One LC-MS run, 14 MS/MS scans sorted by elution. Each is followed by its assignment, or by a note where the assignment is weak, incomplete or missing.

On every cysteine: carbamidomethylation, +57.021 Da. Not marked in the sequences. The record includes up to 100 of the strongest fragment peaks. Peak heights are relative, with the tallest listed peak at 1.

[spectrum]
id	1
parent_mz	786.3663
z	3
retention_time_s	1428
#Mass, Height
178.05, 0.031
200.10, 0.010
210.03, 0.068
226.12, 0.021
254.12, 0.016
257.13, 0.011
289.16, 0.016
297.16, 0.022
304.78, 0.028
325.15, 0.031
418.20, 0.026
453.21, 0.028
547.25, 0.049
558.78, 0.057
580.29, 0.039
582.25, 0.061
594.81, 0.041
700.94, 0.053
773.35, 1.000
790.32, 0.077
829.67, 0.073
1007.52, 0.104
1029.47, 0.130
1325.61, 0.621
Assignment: [Gln->pyro-Glu]-QAAAQEAHGGKPAGAGAQPEEEGGR
Conf.: 90%
Identified fragments:
200.10	int. AQ
226.12	a3
254.12	b3
257.13	int. GAQ
289.16	y3
297.16	a4
325.15	b4
418.20	y4
453.21	b5
547.25	y5
582.25	b6
773.35	y7
1029.47	y10
1325.61	y14

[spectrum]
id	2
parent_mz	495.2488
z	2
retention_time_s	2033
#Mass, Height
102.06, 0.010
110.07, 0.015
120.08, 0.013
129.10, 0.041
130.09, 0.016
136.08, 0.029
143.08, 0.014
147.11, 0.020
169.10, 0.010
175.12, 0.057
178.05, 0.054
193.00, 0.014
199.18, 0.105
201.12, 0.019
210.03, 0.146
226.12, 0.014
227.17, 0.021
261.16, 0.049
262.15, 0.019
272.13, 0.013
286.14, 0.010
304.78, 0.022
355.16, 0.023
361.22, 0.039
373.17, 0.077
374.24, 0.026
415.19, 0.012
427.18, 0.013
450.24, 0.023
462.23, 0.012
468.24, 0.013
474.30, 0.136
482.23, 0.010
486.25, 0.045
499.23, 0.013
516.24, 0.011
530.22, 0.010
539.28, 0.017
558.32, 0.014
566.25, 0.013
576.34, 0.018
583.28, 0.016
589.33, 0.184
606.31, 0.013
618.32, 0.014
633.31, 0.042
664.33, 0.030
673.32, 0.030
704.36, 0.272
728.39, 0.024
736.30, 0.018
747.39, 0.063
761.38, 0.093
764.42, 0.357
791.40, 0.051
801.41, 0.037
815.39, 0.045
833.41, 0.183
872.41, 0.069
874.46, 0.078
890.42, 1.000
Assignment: VGEDDLVSR
Conf.: 99%
Identified fragments:
102.06	Imm-E
129.10	a2
175.12	y1
262.15	y2
286.14	b3
361.22	y3
474.30	y4
589.33	y5
704.36	y6
815.39	b8
833.41	y7
872.41	y8-H2O
890.42	y8

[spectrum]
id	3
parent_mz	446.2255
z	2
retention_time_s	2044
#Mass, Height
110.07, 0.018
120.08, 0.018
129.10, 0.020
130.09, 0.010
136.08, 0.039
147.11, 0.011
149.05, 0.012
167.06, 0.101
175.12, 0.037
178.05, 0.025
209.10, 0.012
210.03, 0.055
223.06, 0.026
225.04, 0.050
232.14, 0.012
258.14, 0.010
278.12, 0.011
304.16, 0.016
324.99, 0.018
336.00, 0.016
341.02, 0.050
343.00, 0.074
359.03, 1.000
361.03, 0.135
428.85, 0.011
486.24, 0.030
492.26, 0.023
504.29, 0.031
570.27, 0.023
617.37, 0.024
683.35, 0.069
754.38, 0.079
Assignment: HAIFM[Oxidation]TR
Conf.: 90%
Identified fragments:
110.07	Imm-H
120.08	Imm-F
175.12	y1
209.10	b2
570.27	y4
683.35	y5
754.38	y6

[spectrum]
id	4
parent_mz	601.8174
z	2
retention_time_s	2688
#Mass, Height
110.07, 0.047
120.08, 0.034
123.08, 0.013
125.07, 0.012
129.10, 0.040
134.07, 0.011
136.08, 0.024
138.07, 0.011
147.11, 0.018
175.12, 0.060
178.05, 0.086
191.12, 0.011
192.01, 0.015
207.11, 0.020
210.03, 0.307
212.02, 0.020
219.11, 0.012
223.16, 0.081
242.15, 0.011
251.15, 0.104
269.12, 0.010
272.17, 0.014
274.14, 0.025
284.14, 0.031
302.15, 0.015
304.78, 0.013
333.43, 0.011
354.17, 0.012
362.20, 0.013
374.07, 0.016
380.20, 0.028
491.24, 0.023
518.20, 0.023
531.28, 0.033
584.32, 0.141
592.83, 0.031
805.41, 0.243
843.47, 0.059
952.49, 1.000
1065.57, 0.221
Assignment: HLFSTNLNTR
Conf.: 90%
Identified fragments:
110.07	Imm-H
120.08	Imm-F
175.12	y1
223.16	a2
251.15	b2
380.20	b3-H2O
805.41	y7
952.49	y8
1065.57	y9

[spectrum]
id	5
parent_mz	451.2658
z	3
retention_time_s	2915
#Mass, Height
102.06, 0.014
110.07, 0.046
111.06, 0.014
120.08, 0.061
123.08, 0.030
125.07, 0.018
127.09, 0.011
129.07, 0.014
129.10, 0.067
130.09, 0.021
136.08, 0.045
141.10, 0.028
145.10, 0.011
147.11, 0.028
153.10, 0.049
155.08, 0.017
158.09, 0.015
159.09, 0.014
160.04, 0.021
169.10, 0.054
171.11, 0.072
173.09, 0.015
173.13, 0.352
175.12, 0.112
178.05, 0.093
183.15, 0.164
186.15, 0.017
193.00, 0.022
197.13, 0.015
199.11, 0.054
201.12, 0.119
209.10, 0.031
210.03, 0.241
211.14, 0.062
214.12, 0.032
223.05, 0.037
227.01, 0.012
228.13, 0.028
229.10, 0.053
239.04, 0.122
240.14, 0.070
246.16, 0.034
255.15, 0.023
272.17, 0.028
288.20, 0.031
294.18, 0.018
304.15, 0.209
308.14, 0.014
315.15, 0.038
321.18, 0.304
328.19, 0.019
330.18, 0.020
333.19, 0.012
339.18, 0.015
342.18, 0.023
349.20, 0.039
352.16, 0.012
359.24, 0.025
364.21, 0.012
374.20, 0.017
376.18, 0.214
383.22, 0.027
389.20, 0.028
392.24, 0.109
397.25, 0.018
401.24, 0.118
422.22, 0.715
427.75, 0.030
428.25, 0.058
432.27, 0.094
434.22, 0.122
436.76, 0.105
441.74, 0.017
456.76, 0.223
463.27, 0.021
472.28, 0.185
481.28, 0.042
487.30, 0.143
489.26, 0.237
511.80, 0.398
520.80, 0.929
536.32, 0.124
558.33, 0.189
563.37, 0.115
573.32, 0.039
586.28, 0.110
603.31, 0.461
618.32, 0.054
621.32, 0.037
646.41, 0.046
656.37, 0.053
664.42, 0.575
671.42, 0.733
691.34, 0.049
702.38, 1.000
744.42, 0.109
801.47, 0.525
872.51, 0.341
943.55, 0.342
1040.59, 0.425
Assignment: TPLPAAHTLFRK
Conf.: 99%
Identified fragments:
110.07	Imm-H
120.08	Imm-F
129.10	y1-H2O
130.09	y1-NH3
147.11	y1
171.11	a2
199.11	b2
240.14	int. PAA
294.18	b3-H2O
392.24	y6-H2O^2
401.24	y6^2
427.75	y7-H2O^2
432.27	y3-H2O
436.76	y7^2
463.27	y8-H2O^2
472.28	y8^2
511.80	y9-H2O^2
520.80	y9^2
563.37	y4
646.41	y5-H2O
664.42	y5
801.47	y6
872.51	y7
943.55	y8
1040.59	y9

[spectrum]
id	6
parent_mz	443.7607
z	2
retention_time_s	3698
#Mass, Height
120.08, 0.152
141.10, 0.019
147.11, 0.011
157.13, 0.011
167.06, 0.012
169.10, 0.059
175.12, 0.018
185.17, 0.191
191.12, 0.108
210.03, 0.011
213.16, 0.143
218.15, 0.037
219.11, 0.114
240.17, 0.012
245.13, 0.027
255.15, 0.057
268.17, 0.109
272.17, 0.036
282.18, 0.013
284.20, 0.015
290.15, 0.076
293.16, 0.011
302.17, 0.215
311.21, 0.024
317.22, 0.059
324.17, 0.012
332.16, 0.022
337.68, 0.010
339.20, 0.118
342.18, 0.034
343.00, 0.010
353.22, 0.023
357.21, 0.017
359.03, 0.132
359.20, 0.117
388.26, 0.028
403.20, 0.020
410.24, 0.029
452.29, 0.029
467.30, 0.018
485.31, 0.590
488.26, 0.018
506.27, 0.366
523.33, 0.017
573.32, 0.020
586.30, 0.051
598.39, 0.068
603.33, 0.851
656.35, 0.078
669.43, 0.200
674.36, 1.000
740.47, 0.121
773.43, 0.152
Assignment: LVAPFSPR
Conf.: 99%
Identified fragments:
120.08	Imm-F
141.10	int. AP-CO
169.10	int. AP
175.12	y1
185.17	a2
213.16	b2
245.13	y4-NH3^2
255.15	y2-NH3
268.17	int. VAP
272.17	y2
284.20	b3
293.16	y5-H2O^2
302.17	y5^2
332.16	int. PFS
337.68	y6^2
342.18	y3-NH3
359.20	y3
403.20	int. APFS
488.26	y4-H2O
506.27	y4
586.30	y5-NH3
603.33	y5
656.35	y6-H2O
674.36	y6
773.43	y7
Further peaks fit a co-eluting peptide: FAAIPAVAK/2 at m/z 444.27, with y1 147.11, y2 218.15, b2 219.11, b3 290.15, y3 317.22, y4 388.26, y5 485.31, y6 598.39, y7 669.43, y8 740.47

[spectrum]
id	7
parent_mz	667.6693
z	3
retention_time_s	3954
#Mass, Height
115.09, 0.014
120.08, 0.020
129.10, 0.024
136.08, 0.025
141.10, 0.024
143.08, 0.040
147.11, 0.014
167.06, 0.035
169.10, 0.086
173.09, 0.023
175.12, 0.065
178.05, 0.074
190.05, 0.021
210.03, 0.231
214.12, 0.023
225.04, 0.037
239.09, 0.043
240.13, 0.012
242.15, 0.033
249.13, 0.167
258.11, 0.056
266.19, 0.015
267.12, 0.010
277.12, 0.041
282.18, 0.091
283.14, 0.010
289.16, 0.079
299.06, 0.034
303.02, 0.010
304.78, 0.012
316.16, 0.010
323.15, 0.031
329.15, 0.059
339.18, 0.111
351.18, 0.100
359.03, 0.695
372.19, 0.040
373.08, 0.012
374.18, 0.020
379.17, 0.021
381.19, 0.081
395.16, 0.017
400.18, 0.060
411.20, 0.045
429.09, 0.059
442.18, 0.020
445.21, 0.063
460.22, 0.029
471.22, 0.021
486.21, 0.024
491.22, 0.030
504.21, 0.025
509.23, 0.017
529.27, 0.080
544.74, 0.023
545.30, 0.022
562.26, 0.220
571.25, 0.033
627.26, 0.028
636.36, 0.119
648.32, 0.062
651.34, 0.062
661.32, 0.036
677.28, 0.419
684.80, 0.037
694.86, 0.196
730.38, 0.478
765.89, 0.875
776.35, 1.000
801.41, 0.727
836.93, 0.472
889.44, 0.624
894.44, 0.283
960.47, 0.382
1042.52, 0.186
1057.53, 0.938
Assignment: AAADAAAASGGQGMAQLVRER
Conf.: 90%
Identified fragments:
115.09	a2
143.08	b2
175.12	y1
214.12	b3
258.11	int. AAD
329.15	b4
372.19	a5
400.18	b5
471.22	b6
651.34	y12^2
694.86	y13^2
730.38	y14^2
765.89	y15^2
801.41	y16^2
836.93	y17^2
894.44	y18^2

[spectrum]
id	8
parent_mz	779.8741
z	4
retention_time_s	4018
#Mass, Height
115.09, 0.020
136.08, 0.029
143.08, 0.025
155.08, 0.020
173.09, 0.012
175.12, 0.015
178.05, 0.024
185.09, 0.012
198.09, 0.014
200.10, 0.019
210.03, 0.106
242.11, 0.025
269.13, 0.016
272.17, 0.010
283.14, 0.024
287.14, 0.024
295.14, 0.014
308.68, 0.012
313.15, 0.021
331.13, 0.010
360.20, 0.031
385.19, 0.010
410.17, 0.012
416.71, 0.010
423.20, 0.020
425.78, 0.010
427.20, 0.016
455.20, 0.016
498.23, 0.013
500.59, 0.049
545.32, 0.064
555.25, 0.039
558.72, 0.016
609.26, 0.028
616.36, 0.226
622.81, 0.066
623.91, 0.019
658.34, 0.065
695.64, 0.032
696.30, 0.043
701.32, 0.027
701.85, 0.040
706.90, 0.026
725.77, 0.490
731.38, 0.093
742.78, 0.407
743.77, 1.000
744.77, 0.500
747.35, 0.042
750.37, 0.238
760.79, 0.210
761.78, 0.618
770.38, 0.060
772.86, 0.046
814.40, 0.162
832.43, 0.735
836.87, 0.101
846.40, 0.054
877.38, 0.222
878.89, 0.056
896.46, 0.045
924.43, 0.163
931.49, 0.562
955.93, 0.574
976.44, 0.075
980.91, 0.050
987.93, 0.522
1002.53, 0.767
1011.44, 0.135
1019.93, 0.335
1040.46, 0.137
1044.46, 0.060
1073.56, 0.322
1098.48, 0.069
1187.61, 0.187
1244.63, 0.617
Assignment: AAGSADGNTFHSPLYAGPSAGNAAVTDAGKGQR
Conf.: 99%
Identified fragments:
115.09	a2
136.08	Imm-Y
143.08	b2
155.08	int. GP
175.12	y1
185.09	int. SP
200.10	b3
242.11	int. GPS
269.13	b4-H2O
287.14	b4
308.68	y6^2
313.15	int. AGPS
331.13	int. GSAD
360.20	y3
416.71	y8^2
498.23	int. PSAGNA
500.59	y16^3
545.32	y5
616.36	y6
622.81	y13^2
658.34	y14^2
701.85	y15^2
731.38	y7
750.37	y16^2
770.38	y17-NH3^2
814.40	y18^2
832.43	y8
931.49	y9
1002.53	y10
1011.44	b11-H2O
1073.56	y11
1098.48	b12-H2O
1187.61	y12
1244.63	y13

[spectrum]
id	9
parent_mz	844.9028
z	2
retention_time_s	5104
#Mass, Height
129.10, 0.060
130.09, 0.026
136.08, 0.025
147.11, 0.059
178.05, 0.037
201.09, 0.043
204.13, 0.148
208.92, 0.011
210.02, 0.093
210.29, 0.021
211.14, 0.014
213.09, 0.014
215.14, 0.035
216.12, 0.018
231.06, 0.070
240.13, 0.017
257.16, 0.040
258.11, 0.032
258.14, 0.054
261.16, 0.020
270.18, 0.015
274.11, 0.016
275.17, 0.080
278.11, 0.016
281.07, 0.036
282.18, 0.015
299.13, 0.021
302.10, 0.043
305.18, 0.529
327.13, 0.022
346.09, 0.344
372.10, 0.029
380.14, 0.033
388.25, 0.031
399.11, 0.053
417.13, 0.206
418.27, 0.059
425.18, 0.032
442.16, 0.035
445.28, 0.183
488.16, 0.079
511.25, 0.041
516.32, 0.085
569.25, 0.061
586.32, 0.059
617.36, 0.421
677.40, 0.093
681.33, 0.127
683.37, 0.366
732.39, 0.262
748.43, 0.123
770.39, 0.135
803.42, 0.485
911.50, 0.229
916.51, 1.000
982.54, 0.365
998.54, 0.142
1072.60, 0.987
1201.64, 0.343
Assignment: DDDAAEGVLADTAGIQK
Conf.: 99%
Identified fragments:
129.10	y1-H2O
130.09	y1-NH3
147.11	y1
201.09	int. AE
231.06	b2
257.16	y2-H2O
258.11	int. DAA
258.14	y2-NH3
270.18	int. GVL
275.17	y2
346.09	b3
388.25	y3
399.11	b4-H2O
417.13	b4
445.28	y4
488.16	b5
516.32	y5
617.36	y6
732.39	y7
803.42	y8
916.51	y9
998.54	y10-NH3
1072.60	y11
1201.64	y12

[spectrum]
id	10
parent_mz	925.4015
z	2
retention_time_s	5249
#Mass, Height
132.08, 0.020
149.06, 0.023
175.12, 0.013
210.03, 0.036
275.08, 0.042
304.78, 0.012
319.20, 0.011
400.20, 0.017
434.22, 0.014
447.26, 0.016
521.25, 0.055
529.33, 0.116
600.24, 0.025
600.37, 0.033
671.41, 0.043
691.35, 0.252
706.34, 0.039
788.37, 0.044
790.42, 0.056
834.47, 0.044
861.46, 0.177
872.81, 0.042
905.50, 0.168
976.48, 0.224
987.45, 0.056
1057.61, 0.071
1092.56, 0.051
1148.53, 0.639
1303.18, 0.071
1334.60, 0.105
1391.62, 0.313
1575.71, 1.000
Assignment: NCPSGWGDDAVGLSCVR
Conf.: 99%
Identified fragments:
175.12	y1
275.08	b2
434.22	y3
521.25	y4
600.24	int. PSGWGD
691.35	y6
788.37	y15^2
790.42	y7
861.46	y8
976.48	y9
1148.53	y11
1334.60	y12
1391.62	y13
1575.71	y15

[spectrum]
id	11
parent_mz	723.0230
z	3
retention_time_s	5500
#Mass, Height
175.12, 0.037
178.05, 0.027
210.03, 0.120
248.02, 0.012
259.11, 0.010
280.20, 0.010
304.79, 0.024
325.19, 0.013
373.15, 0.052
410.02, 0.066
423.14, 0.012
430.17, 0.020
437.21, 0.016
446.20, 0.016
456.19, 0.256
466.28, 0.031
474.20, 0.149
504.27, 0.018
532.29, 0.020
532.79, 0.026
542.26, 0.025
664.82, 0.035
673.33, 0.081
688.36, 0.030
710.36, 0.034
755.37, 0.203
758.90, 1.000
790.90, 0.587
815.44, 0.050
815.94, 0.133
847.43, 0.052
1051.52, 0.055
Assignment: [Gln->pyro-Glu]-QFNTIAGLM[Oxidation]EGTARPDYKR
Conf.: 90%
Identified fragments:
175.12	y1
259.11	b2
373.15	b3
446.20	a4
456.19	b4-H2O
466.28	y3
474.20	b4
532.29	y9^2
532.79	y9^2 M+1
755.37	y13^2
758.90	y14-CH4SO^2
790.90	y14^2
815.44	y15-CH4SO^2
847.43	y15^2

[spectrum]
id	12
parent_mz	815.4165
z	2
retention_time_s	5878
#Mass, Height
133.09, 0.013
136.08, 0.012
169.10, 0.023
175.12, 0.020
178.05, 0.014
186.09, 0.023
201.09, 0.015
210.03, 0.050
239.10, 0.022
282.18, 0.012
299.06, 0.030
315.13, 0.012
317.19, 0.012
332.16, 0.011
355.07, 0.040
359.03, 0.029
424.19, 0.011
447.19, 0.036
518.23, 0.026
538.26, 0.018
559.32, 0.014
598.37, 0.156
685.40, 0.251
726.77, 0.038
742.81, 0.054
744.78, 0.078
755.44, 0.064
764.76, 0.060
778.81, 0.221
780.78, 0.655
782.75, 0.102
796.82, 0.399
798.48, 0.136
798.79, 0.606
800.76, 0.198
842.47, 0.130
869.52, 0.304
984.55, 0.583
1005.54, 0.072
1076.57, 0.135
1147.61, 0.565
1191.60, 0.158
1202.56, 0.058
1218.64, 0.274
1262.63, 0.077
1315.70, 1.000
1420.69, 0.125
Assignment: GGAEPAYDALSPLAAAR
Conf.: 99%
Identified fragments:
136.08	Imm-Y
169.10	int. PA
175.12	y1
186.09	b3
201.09	int. AE
282.18	int. PLA
315.13	b4
317.19	y3
332.16	int. PAY
447.19	int. PAYD
518.23	int. PAYDA
598.37	y6
685.40	y7
798.48	y8
869.52	y9
984.55	y10
1147.61	y11
1218.64	y12
1315.70	y13

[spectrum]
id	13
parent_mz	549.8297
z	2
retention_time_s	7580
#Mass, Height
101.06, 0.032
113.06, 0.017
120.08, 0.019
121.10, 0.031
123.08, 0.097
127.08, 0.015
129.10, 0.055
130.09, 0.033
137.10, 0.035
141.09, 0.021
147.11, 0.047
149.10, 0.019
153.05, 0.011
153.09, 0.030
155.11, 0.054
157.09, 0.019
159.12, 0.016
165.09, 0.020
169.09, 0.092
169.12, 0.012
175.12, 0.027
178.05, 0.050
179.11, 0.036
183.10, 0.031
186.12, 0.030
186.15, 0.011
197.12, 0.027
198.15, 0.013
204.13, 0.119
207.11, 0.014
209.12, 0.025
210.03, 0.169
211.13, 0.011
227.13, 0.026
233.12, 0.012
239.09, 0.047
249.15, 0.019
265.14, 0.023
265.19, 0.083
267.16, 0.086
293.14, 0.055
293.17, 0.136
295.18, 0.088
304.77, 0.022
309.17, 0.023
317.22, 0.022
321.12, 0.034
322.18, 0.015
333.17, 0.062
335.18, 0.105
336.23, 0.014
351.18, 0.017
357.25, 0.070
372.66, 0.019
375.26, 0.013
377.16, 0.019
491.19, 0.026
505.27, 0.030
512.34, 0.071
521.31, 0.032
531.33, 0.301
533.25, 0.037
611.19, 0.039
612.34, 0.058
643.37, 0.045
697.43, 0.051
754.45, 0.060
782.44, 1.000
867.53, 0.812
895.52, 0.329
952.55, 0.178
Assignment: SVLPIGQSIGK
Conf.: 55%
Identified fragments:
129.10	y1-H2O
130.09	y1-NH3
147.11	y1
186.12	y2-H2O
204.13	y2
317.22	y3
754.45	a8
782.44	b8
867.53	a9
895.52	b9
952.55	b10

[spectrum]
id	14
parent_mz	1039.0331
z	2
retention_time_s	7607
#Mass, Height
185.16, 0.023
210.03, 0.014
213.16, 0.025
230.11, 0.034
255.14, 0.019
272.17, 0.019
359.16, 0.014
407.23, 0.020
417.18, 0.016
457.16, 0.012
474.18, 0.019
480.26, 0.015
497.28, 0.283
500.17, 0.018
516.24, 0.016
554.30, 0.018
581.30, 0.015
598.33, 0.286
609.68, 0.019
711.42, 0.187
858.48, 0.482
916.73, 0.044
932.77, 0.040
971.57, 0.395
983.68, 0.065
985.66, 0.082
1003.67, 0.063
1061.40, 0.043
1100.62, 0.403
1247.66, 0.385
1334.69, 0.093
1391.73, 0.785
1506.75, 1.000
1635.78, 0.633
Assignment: LVTQEDGSFEIFLTPQPR
Conf.: 99%
Identified fragments:
185.16	a2
213.16	b2
230.11	int. TQ
255.14	y2-NH3
272.17	y2
359.16	int. TQE
474.18	int. TQED
480.26	y4-NH3
497.28	y4
581.30	y5-NH3
598.33	y5
711.42	y6
858.48	y7
971.57	y8
1100.62	y9
1247.66	y10
1334.69	y11
1391.73	y12
1506.75	y13
1635.78	y14

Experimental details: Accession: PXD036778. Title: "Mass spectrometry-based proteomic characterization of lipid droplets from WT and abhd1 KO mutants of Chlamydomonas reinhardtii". The biological material was derived from Chlamydomonas reinhardtii. Experimental condition: material: isolated lipid droplets; treatment: nitrogen starvation; genotype: abhd1-1 knockout. Digestion protease: trypsin. Instrument = Q Exactive HF.